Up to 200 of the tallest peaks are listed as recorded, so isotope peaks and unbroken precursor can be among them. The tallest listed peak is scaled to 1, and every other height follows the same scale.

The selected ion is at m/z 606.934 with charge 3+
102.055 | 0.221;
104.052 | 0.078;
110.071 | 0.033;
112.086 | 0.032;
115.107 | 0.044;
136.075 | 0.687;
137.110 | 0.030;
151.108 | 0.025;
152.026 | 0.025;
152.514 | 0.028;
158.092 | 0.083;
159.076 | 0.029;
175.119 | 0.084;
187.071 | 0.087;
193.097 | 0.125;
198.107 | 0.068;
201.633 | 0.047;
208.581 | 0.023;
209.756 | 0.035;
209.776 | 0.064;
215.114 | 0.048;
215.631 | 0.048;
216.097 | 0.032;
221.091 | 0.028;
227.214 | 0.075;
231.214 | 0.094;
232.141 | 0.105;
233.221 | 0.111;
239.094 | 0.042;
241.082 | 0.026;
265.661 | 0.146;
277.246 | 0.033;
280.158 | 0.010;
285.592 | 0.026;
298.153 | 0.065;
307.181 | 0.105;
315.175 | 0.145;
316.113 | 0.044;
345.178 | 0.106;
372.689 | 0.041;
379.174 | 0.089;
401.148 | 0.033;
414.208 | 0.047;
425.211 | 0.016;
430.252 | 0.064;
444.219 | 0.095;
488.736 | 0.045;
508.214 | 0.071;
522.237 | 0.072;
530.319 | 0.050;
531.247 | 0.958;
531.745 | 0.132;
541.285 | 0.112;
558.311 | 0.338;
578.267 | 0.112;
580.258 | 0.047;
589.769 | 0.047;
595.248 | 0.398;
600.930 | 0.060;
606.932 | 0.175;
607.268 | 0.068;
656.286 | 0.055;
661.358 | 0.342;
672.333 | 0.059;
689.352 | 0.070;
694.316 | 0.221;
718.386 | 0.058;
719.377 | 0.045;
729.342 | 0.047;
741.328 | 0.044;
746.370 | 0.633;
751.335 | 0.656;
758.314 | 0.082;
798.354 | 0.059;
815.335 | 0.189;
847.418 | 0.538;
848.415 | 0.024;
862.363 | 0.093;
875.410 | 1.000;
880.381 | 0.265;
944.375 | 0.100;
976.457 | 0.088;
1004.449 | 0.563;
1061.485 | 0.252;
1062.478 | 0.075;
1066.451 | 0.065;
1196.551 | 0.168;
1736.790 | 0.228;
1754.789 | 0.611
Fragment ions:
- y_1, 175.119
- y_2, 232.141
- y_3, 379.174
- y_4, 508.214
- y_5, 595.248
- y_6, 758.314
- y_7, 815.335
- y_8, 944.375
- b_1²⁺, 151.108
- b_2, 430.252
- b_2²⁺, 215.631
- b_3, 558.311
- b_4, 689.352
- b_4²⁺, 345.178
- b_5, 746.370
- b_6, 875.410
- b_7, 1004.449
- b_8, 1061.485
- b_8²⁺, 531.247
- b_10²⁺, 656.286
- y_1-NH3, 158.092
- y_2-NH3, 215.114
- y_3-CH4SO, 315.175
- y_4-CH4SO, 444.219
- y_6-CH4SO, 694.316
- y_7-CH4SO, 751.335
- y_8-CH4SO, 880.381
- b_3-NH3, 541.285
- b_4-NH3, 672.333
- b_5-NH3, 729.342
- b_8-H2O²⁺, 522.237
- a_3, 530.319
- a_4, 661.358
- a_6, 847.418
- a_7, 976.457
- p-H2O³⁺, 600.930
- p³⁺, 606.932
- internal-GE-CO, 159.076
- internal-GE, 187.071
- internal-GY-CO, 193.097
- internal-GY, 221.091
- internal-GEE, 316.113
- E immonium, 102.055
- M immonium, 104.052
- R-NH3 immonium, 112.086
- Y immonium, 136.075
- tag reporter, 115.107
- b_8²⁺ 13C, 531.745
- p³⁺ 13C, 607.268
- a_6 13C, 848.415
Best candidate: (itraq4)-REQMGEEGYSEM(ox)GR
Confidence: secure, 99%
Modified residues: an iTRAQ 4-plex tag on the N-terminus and oxidation on M12
Molecular formula: C69[13C]3H115N22[15N]O28S2
Bonds covered: 13 of 13
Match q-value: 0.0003
Observed mass: 1817.780 Da
Residues the ladder does not order: none

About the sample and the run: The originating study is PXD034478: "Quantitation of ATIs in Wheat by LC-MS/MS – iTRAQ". The study's record names Triticum aestivum and Triticum turgidum subsp. durum. Experimental condition: material: wholemeal flour (grain); extract: total extractable protein (50% 1-propanol, Tris-HCl, DTT), tryptic peptides; itraq mix: control cultivar (114, 116) and ATI-silenced line (115, 117). The digesting enzyme was trypsin. The experiment used Q Exactive HF as its mass spectrometer.